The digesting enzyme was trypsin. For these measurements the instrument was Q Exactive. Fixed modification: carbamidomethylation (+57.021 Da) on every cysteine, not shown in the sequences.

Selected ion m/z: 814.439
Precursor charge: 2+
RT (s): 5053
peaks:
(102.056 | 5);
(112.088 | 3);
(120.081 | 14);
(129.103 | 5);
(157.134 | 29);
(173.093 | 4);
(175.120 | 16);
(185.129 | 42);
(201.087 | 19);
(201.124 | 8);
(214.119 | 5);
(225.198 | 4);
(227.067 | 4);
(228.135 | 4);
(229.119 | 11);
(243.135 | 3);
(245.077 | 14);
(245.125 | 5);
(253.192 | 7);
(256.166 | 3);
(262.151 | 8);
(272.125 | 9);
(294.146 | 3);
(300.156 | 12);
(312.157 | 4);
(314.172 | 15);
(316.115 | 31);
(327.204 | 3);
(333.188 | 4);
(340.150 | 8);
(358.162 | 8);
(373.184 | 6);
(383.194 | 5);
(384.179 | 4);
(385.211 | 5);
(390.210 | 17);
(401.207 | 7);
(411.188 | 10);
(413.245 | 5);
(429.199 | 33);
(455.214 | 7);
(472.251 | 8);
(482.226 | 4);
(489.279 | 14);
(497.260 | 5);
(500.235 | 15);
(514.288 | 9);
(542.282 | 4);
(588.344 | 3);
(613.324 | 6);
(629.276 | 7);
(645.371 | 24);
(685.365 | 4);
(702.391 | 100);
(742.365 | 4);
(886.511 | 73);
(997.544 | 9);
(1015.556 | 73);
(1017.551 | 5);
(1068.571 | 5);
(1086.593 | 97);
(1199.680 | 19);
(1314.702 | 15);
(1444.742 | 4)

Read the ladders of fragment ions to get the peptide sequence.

Neutral mass 1626.863 Da (precursor m/z 814.439, 2+).

y series from the C-terminal end, starting value H2O + H+ (19.018):
y1 175.120: +156.102 = R
y2 262.151: +87.031 = S
y3 333.188: +71.037 = A
y4 390.210: +57.022 = G
y5 489.279: +99.069 = V
y6 588.344: +99.065 = V
y7 645.371: +57.027 = G
y8 702.391: +57.020 = G
y10 886.511: +184.120 = possibly A + L/I
y11 1015.556: +129.045 = perhaps E
y12 1086.593: +71.037 = A
y13 1199.680: +113.087 = L/I
y14 1314.702: +115.022 = D
Last y -> MH+ (whole peptide): 313.17 = residues left unassigned

With a proton (1.007) as the starting point, the b ladder from the N-terminus reads:
b2 185.129: +184.122 = possibly A + L/I
b3 314.172: +129.043 = E
b4 429.199: +115.027 = D
b5 542.282: +113.083 = L/I
b6 613.324: +71.042 = A
b7 742.365: +129.041 = perhaps E

What the steps support is (184.122 Da)EDLA(129.041 Da)(184.120 Da)GGVVGASR; they leave the rest open. L = Leu or Ile.

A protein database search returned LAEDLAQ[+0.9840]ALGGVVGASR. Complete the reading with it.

184.122 = LA (calculated 184.121)
129.041 = Q[+0.9840] (calculated 129.043)
184.120 = AL (calculated 184.121)
The whole peptide comes to 1626.858 Da, against 1626.863 measured.

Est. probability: 0.99
Peak assignments:
- immonium E, 102.06
- immonium R-NH3, 112.09
- a2, 157.13
- internal AE-CO, 173.09
- y1, 175.12
- b2, 185.13
- internal AE, 201.09
- internal DL-CO, 201.12
- internal GGV, 214.12
- internal ED-H2O, 227.07
- internal LGG, 228.14
- internal DL, 229.12
- internal ED, 245.08
- y2-NH3, 245.13
- internal GVV, 256.17
- y2, 262.15
- internal AQ[+0.9840]A, 272.13
- internal DLA, 300.16
- b3, 314.17
- internal AED, 316.12
- internal LGGV, 327.20
- y3, 333.19
- internal EDL-H2O, 340.15
- internal EDL, 358.16
- y4-NH3, 373.18
- internal LAQ[+0.9840]A, 385.21
- y4, 390.21
- a4, 401.21
- b4-H2O, 411.19
- b4, 429.20
- y5-NH3, 472.25
- y5, 489.28
- a5, 514.29
- b5, 542.28
- y6, 588.34
- b6, 613.32
- y7, 645.37
- y8-NH3, 685.37
- y8, 702.39
- b7, 742.37
- y10, 886.51
- y11-H2O, 997.54
- y11, 1015.56
- y12, 1086.59
- y13, 1199.68
- y14, 1314.70